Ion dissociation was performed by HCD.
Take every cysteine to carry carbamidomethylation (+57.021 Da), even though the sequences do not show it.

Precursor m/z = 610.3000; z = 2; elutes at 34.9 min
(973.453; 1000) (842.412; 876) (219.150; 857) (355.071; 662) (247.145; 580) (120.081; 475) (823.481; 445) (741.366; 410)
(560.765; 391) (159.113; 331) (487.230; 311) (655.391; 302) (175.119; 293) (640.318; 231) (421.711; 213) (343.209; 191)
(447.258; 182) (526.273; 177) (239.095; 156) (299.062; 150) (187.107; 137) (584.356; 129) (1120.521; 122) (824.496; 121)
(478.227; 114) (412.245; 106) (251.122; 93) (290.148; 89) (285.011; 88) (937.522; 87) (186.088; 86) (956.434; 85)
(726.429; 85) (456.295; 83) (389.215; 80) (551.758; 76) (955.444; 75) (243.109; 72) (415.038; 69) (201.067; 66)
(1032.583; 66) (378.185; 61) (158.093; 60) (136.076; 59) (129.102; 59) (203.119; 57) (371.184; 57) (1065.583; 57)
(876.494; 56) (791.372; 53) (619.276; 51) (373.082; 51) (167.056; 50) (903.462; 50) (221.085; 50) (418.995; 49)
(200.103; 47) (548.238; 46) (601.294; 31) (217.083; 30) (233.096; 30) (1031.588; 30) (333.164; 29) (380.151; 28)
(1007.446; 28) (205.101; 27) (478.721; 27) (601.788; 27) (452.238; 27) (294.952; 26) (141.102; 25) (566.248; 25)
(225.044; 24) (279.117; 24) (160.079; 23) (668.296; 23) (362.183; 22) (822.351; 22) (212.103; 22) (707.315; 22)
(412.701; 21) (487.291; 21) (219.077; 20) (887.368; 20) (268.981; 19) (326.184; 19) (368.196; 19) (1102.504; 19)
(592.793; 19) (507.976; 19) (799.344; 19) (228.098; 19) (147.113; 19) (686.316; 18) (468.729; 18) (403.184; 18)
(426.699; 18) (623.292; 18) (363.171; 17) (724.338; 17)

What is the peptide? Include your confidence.
VFMTTNHVDR [0.99]

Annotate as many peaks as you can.
ion	m/z
y1	175.12
y2	290.15
y3	389.22
y4	526.27
y5	640.32
y6	741.37
y6++	371.18
y7	842.41
y7++	421.71
y8	973.45
y8++	487.23
y9	1120.52
y9++	560.77
b2	247.15
b3	378.19
y1-NH3	158.09
y5-NH3	623.29
y6-NH3	724.34
y6-H2O++	362.18
y7-H2O++	412.70
y8-H2O	955.44
y8-NH3	956.43
y8-H2O++	478.23
y8-NH3++	478.72
y9-H2O	1102.50
y9-H2O++	551.76
a2	219.15
precursor-H2O++	601.29
precursor-NH3++	601.79
internal MT-CO	205.10
internal MT	233.10
internal FM-CO	251.12
internal FM	279.12
imm F	120.08

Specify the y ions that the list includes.
y1, y2, y3, y4, y5, y6, y7, y8 and y9.